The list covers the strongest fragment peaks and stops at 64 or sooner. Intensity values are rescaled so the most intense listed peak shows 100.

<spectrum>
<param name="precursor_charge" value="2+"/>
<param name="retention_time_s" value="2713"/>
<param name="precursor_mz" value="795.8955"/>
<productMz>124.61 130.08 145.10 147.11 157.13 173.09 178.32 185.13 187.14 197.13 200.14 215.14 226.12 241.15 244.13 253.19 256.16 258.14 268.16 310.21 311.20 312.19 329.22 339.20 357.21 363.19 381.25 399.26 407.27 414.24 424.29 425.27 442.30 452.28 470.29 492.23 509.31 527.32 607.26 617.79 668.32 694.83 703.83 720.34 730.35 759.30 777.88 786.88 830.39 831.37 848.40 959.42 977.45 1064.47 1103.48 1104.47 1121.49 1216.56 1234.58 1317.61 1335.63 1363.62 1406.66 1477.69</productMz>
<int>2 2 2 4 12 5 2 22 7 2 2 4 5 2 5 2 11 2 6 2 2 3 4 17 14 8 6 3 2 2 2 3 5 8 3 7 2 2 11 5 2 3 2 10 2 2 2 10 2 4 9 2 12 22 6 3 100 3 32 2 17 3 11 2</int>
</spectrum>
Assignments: 130.08 [y(1)-NH3], 145.10 [internal AT-CO], 147.11 [y(1)], 157.13 [a(2)], 173.09 [internal AT], 185.13 [b(2)], 187.14 [internal TL-CO], 197.13 [internal TL-H2O], 215.14 [internal TL], 226.12 [internal AAT-H2O], 244.13 [internal AAT], 256.16 [b(3)], 258.14 [y(2)-H2O], 329.22 [a(4)], 339.20 [b(4)-H2O], 357.21 [b(4)], 363.19 [y(3)], 442.30 [a(5)], 452.28 [b(5)-H2O], 470.29 [b(5)], 492.23 [y(4)], 509.31 [b(6)-H2O], 527.32 [b(6)], 607.26 [y(5)], 617.79 [y(11)++], 668.32 [y(12)++], 694.83 [y(13)-H2O++], 703.83 [y(13)++], 720.34 [y(6)], 730.35 [y(14)-H2O++], 786.88 [precursor-H2O++], 830.39 [y(7)-H2O], 831.37 [y(7)-NH3], 848.40 [y(7)], 959.42 [y(8)-H2O], 977.45 [y(8)], 1064.47 [y(9)], 1103.48 [y(10)-H2O], 1104.47 [y(10)-NH3], 1121.49 [y(10)], 1216.56 [y(11)-H2O], 1234.58 [y(11)], 1317.61 [y(12)-H2O], 1335.63 [y(12)], 1406.66 [y(13)], 1477.69 [y(14)]
Assignment: LAATLGSEQLDESEK
P(correct): 0.99
Close rivals: none
PTMs: none
Molecular formula: C66H111N17O28
Mass error: -1.3 ppm
Measured neutral mass: 1589.776 Da

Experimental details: Species in the dataset: Yarrowia lipolytica and Rhodotorula toruloides. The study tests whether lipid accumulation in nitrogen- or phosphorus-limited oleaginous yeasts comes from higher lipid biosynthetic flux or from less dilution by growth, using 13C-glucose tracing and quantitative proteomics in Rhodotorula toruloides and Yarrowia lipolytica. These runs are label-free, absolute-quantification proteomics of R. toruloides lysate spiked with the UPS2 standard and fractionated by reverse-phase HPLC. Sample conditions: strain: IFO0880; material: cells; method: label-free data-dependent acquisition, Orbitrap Fusion Lumos. The enzyme used for digestion was trypsin. The technique used to fragment the peptides was HCD.